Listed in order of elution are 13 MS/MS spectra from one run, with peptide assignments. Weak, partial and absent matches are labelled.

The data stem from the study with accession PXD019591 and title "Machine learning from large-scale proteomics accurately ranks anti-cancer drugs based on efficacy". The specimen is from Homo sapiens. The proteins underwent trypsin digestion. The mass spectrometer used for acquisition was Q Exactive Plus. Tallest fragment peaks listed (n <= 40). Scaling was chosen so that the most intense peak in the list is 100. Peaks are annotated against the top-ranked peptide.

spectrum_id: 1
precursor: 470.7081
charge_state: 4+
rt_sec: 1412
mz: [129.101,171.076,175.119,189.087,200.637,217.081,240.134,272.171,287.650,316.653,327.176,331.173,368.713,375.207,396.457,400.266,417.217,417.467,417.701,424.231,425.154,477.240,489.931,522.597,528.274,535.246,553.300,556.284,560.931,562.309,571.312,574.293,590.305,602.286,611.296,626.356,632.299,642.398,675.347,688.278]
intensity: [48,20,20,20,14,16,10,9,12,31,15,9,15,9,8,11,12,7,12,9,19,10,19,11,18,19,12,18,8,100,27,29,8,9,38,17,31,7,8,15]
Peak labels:
y1 +R: 175.119
y3 +PK: 400.266
y3^2: 200.637
b2 +TD: 217.081
y10-H3PO4^2: 611.296
y11-H3PO4^2: 675.347
a2: 189.087
Potential peptides: {"TDSEKPFRGS[Phospho]QS[Phospho]PKR": 0.85}
Theoretical neutral mass: 1878.8027 Da
Protein match: Thyroid hormone receptor-associated protein 3 (THRAP3, Q9Y2W1)

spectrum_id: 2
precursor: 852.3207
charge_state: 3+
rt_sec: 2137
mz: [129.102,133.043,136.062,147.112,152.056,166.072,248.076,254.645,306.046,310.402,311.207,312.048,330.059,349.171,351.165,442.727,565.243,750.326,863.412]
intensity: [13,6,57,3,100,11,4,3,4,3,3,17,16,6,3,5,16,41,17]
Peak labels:
y1 +K: 147.112
y3 +SD: 349.171
y5 +SE: 565.243
y7 +GQ: 750.326
y8 +L: 863.412
y1-H2O: 129.102
immonium C(cam): 133.043
Potential peptides: {"ERDS[Phospho]ELSDTDSGC[Carbamidomethyl]C[Carbamidomethyl]LGQSESDK": 0.15, "ERDSELS[Phospho]DTDSGC[Carbamidomethyl]C[Carbamidomethyl]LGQSESDK": 0.15, "ERDSELSDTDS[Phospho]GC[Carbamidomethyl]C[Carbamidomethyl]LGQSESDK": 0.15, "ERDSELSDT[Phospho]DSGC[Carbamidomethyl]C[Carbamidomethyl]LGQSESDK": 0.10}
The fragments leave the site open.

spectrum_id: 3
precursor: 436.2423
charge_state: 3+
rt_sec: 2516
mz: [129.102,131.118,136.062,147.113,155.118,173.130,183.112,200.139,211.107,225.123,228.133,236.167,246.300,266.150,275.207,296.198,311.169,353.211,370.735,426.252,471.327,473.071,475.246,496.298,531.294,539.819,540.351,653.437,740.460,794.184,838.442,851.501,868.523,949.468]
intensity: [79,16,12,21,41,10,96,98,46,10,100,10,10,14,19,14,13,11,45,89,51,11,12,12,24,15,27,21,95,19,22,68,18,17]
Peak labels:
y1 +K: 147.113
y2 +K: 275.207
y4 +PV: 471.327
y4^2: 236.167
y7 +SLS[Phospho]: 838.442
b2 +LN: 228.133
y1-H2O: 129.102
y5-H3PO4: 540.351
y6-H3PO4: 653.437
y7-H3PO4: 740.460
y7-H3PO4^2: 370.735
y8-H3PO4: 868.523
y8-NH3: 949.468
y9-H2O^2: 531.294
b2-NH3: 211.107
a2: 200.139
Potential peptides: {"LNIQSLS[Phospho]PVKK": 0.98}
Theoretical neutral mass: 1305.7058 Da
Protein match: Periaxin (PRX, Q9BXM0)

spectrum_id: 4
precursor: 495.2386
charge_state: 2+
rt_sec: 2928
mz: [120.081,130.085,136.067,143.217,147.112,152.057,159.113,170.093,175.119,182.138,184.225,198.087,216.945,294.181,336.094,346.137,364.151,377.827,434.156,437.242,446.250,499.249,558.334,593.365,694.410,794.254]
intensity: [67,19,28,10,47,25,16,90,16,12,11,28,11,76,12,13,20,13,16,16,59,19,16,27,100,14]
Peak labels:
y1 +K: 147.112
y2 +F: 294.181
y5 +SLV: 593.365
y6 +T: 694.410
y1-NH3: 130.085
b3-H3PO4: 198.087
b6-H3PO4: 499.249
parent-H3PO4^2: 446.250
immonium F: 120.081
Potential peptides: {"GS[Phospho]ATSLVFK": 0.98}
Theoretical neutral mass: 988.4631 Da
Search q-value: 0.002
Protein match: Poly(ADP-ribose) glycohydrolase (PARG, Q86W56)

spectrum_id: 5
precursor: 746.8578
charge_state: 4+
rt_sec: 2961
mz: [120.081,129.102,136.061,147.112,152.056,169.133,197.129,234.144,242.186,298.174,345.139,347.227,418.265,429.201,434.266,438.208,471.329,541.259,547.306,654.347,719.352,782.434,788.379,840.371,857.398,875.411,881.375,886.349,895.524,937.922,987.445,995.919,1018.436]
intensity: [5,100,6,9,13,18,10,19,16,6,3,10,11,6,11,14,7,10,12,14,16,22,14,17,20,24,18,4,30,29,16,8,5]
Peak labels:
y1 +K: 147.112
y2 +S: 234.144
y3 +L: 347.227
y4 +A: 418.265
y5 +E: 547.306
y7 +GD: 719.352
y8 +S[Phospho]: 886.349
y18^2: 995.919
b2 +IK: 242.186
b7: 782.434
b8 +L: 895.524
y1-H2O: 129.102
y8-H3PO4: 788.379
y9-H3PO4: 875.411
y9-H3PO4^2: 438.208
internal PV-CO: 169.133
internal PV: 197.129
internal PVT: 298.174
internal TEN: 345.139
internal PVTEN: 541.259
internal PVTENL: 654.347
immonium F: 120.081
Potential peptides: {"IKPVTENLVLSSHTGFC[Carbamidomethyl]QSS[Phospho]GDEALSK": 0.85}
Theoretical neutral mass: 2983.3998 Da
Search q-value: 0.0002
Protein match: Transcriptional regulator ATRX (ATRX, P46100)

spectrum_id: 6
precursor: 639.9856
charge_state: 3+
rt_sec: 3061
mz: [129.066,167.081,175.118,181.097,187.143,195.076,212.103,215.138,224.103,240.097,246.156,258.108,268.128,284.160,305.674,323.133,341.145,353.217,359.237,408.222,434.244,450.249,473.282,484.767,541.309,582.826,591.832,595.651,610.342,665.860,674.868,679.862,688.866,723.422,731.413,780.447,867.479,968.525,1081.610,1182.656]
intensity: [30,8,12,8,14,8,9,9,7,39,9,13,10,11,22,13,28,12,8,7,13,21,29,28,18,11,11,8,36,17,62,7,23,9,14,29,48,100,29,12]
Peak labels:
y1 +R: 175.118
y2 +A: 246.156
y3 +I: 359.237
y4 +N: 473.282
y5 +H: 610.342
y5^2: 305.674
y6 +L: 723.422
y7 +G: 780.447
y8 +S: 867.479
y8^2: 434.244
y9 +T: 968.525
y9^2: 484.767
y10 +I: 1081.610
y10^2: 541.309
y11 +T: 1182.656
y11^2: 591.832
b2 +EQ: 258.108
y11-H2O^2: 582.826
y13-H3PO4^2: 674.868
y14-H3PO4^2: 731.413
b2-H2O: 240.097
b3-H2O: 341.145
internal TL-CO: 187.143
internal TL: 215.138
Potential peptides: {"EQTLS[Phospho]PTITSGLHNIAR": 0.99}
Theoretical neutral mass: 1916.9357 Da
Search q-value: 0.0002
Protein match: Protein transport protein Sec31A (SEC31A, O94979)

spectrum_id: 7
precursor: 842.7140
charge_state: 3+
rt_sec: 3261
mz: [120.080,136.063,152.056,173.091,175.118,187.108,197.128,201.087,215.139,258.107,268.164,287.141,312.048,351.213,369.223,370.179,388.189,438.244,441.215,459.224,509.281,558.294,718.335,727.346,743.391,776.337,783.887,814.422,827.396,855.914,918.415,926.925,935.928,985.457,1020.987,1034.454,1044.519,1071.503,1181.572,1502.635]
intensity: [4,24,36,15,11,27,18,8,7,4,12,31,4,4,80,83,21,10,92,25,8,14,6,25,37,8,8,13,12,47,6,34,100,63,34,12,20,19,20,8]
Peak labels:
y1 +R: 175.118
y3 +PP: 369.223
y14^2: 776.337
y19^2: 1034.454
b2 +[Acetyl]-ML: 287.141
b3 +T: 388.189
b4 +A: 459.224
b5 +V: 558.294
y3-H2O: 351.213
y4-H3PO4: 438.244
y5-H3PO4: 509.281
y7-H3PO4: 743.391
y8-H3PO4: 814.422
y10-H3PO4: 1044.519
y11-H3PO4: 1181.572
y14-H3PO4^2: 727.346
y15-H3PO4^2: 783.887
y17-H3PO4^2: 855.914
y18-H3PO4^2: 935.928
y19-H3PO4^2: 985.457
y20-H3PO4^2: 1020.987
y21-H3PO4^2: 1071.503
b3-H2O: 370.179
b4-H2O: 441.215
internal TA: 173.091
internal LT-H2O: 197.128
internal EA: 201.087
internal LT: 215.139
Potential peptides: {"[Acetyl]-MLTAVC[Carbamidomethyl]GSLGSQHTEAPHAS[Phospho]PPR": 0.99}
Theoretical neutral mass: 2525.1192 Da
Protein match: Transcription factor Sp6 (SP6, Q3SY56)

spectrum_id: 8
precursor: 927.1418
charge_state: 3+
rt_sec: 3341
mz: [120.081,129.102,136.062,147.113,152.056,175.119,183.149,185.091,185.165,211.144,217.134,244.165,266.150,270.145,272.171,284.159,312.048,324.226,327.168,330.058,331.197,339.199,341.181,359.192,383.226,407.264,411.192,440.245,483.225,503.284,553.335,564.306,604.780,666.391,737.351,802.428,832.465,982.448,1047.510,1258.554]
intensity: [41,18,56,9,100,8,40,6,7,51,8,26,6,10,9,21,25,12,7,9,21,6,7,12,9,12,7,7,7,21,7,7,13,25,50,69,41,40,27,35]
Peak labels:
y1 +K: 147.113
y2 +P: 244.165
y3 +S: 331.197
y5 +AT: 503.284
y8 +PTT: 802.428
y12: 1258.554
y1-H2O: 129.102
b3-H2O: 284.159
b4-H2O: 383.226
b6-H2O: 553.335
internal PLI: 324.226
internal GAPL: 339.199
internal STVA: 359.192
Potential peptides: {"ISTVAVQSVNAGAPLITSTS[Phospho]PTTATSPK": 0.30, "ISTVAVQSVNAGAPLITS[Phospho]TSPTTATSPK": 0.15, "ISTVAVQSVNAGAPLIT[Phospho]STSPTTATSPK": 0.10, "ISTVAVQSVNAGAPLITST[Phospho]SPTTATSPK": 0.05}
The fragments leave the site open.

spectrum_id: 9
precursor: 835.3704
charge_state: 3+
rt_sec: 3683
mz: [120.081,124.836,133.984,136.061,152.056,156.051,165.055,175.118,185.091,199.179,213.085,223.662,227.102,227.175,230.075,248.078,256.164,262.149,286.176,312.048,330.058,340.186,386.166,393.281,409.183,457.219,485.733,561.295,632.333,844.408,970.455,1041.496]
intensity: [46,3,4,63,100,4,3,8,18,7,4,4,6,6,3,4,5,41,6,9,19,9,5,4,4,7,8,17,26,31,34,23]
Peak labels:
y1 +R: 175.118
y2 +S: 262.149
y5 +AID: 561.295
y6 +A: 632.333
y8 +PD: 844.408
b2 +IL: 227.175
y9-H3PO4^2: 457.219
y10-H3PO4: 970.455
y10-H3PO4^2: 485.733
y11-H3PO4: 1041.496
a2: 199.179
internal PD-CO: 185.091
internal PD: 213.085
internal ND: 230.075
internal AAI: 256.164
immonium F: 120.081
Potential peptides: {"ILEYNNENDFLAGS[Phospho]PDAAIDSR": 0.90}
Theoretical neutral mass: 2503.0904 Da
Protein match: RNA-binding protein MEX3A (MEX3A, A1L020)

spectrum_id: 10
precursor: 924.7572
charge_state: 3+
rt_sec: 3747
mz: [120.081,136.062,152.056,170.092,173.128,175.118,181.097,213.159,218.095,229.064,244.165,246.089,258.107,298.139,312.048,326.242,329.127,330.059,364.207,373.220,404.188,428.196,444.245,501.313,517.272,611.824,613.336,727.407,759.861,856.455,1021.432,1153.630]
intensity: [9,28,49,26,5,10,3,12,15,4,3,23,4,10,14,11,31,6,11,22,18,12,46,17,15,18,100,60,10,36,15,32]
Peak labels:
y1 +R: 175.118
y3 +PT: 373.220
y4 +K: 501.313
y6 +PE: 727.407
y6^2: 364.207
y7 +E: 856.455
y13^2: 759.861
b2 +NM: 246.089
y11-H3PO4^2: 611.824
b2-NH3: 229.064
b3-H2O: 329.127
b4-H2O: 428.196
a2: 218.095
internal EQ: 258.107
Potential peptides: {"NMTVEQLLTGS[Phospho]PTS[Phospho]PTVEPEKPTR": 0.60, "NMT[Phospho]VEQLLTGSPTS[Phospho]PTVEPEKPTR": 0.15, "NMTVEQLLT[Phospho]GSPTS[Phospho]PTVEPEKPTR": 0.10}
The fragments leave the site open.
Protein match: (E3-independent) E2 ubiquitin-conjugating enzyme (UBE2O, Q9C0C9)

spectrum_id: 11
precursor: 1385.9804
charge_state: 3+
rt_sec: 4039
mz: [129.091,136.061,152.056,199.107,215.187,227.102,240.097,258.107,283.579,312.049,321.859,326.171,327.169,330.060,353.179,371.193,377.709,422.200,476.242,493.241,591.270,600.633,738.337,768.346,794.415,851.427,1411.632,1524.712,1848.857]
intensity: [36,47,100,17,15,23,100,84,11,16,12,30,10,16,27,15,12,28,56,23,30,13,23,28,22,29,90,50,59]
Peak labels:
y4: 476.242
y5 +D: 591.270
y6 +F: 738.337
y7 +L: 851.427
y12: 1411.632
y13 +L: 1524.712
b2 +EQ: 258.107
b3 +L: 371.193
b2-H2O: 240.097
b3-H2O: 353.179
b7-H2O: 768.346
internal PE-CO: 199.107
internal PE: 227.102
internal PEV: 326.171
Potential peptides: {"EQLSAQELMESGLQIQKS[Phospho]PEPEVLSTQEDLFDQSNK": 0.50, "EQLSAQELMES[Phospho]GLQIQKSPEPEVLSTQEDLFDQSNK": 0.10}
The fragments leave the site open.

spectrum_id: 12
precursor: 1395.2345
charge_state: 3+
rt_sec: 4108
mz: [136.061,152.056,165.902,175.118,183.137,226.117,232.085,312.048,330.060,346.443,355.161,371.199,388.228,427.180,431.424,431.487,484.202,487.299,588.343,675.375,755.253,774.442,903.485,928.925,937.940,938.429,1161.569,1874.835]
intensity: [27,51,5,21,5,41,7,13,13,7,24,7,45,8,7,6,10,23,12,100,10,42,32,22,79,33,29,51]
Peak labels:
y1 +R: 175.118
y3 +NV: 388.228
y4 +V: 487.299
y5 +T: 588.343
y6 +S: 675.375
y7 +V: 774.442
y8 +E: 903.485
y10 +EE: 1161.569
y3-NH3: 371.199
y16-H2O^2: 928.925
internal PQ: 226.117
internal PQE: 355.161
internal PVDD: 427.180
internal PQEE: 484.202
Potential peptides: {"ENDS[Phospho]SEEVDVFQGSS[Phospho]PVDDIPQEETEEEEVSTVNVR": 0.30, "ENDSS[Phospho]EEVDVFQGSS[Phospho]PVDDIPQEETEEEEVSTVNVR": 0.30, "ENDSSEEVDVFQGS[Phospho]S[Phospho]PVDDIPQEETEEEEVSTVNVR": 0.05, "ENDS[Phospho]SEEVDVFQGS[Phospho]SPVDDIPQEETEEEEVSTVNVR": 0.05}
The fragments leave the site open.

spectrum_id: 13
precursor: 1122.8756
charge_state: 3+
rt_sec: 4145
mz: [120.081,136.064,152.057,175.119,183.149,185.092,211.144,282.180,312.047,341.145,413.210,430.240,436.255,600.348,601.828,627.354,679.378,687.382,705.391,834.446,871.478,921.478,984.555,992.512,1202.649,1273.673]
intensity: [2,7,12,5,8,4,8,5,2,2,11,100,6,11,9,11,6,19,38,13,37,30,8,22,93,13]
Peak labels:
y1 +R: 175.119
y4 +PGT: 430.240
y6 +GI: 600.348
y7 +S: 687.382
y8 +F: 834.446
y9 +S: 921.478
y10 +A: 992.512
y12 +PL: 1202.649
y12^2: 601.828
y13 +A: 1273.673
y4-NH3: 413.210
internal LP-CO: 183.149
internal PS: 185.092
internal LP: 211.144
internal APL: 282.180
immonium F: 120.081
Potential peptides: {"VSTS[Phospho]PVGLPSIDPSGSSPSSSSAPLASFSGIPGTR": 0.30, "VSTSPVGLPSIDPSGSS[Phospho]PSSSSAPLASFSGIPGTR": 0.15, "VS[Phospho]TSPVGLPSIDPSGSSPSSSSAPLASFSGIPGTR": 0.05, "VSTSPVGLPS[Phospho]IDPSGSSPSSSSAPLASFSGIPGTR": 0.05}
The fragments leave the site open.